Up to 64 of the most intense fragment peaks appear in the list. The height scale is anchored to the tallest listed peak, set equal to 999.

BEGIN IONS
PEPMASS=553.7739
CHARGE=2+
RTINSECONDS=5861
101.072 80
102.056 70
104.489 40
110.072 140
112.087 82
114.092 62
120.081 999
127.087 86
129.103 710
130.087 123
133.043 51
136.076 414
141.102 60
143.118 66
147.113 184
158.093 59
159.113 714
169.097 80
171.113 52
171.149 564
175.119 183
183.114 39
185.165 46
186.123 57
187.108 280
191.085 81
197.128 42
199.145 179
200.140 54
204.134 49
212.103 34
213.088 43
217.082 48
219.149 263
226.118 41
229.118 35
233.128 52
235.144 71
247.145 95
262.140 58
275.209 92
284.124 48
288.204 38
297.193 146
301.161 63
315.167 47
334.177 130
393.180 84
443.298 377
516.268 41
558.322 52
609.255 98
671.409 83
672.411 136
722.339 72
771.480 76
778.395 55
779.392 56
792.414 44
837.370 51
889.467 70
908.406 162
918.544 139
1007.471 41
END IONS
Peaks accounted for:
immonium E	102.056
y1-H2O	129.103
y1-NH3	130.087
y1	147.113
a2	171.149
b2	199.145
y2	262.140
y3	393.180
y5	609.255
y6	722.339
y7	837.370
y8	908.406
y9	1007.471
Interpretation: VVADISEMDK [near certain]
Chemical formula: C46H79N11O18S | Calculated monoisotopic mass: 1105.5325 Da | Bond coverage: 8 of 9 | Protein: Phosphoenolpyruvate synthase (ppsA, A0ABR4RGW5) | Neutral mass: 1105.533 Da
Looks chimeric with: SVFVIDPAKK, charge 2, m/z 552.33; its peaks: b2 187.108, y2 275.209, b3 334.177, y4 443.298, y5 558.322, y6 671.409

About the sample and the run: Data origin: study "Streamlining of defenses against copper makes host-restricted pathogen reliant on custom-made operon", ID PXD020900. The specimen is from Bordetella bronchiseptica. The digesting enzyme was trypsin. The instrument in this experiment was Q Exactive.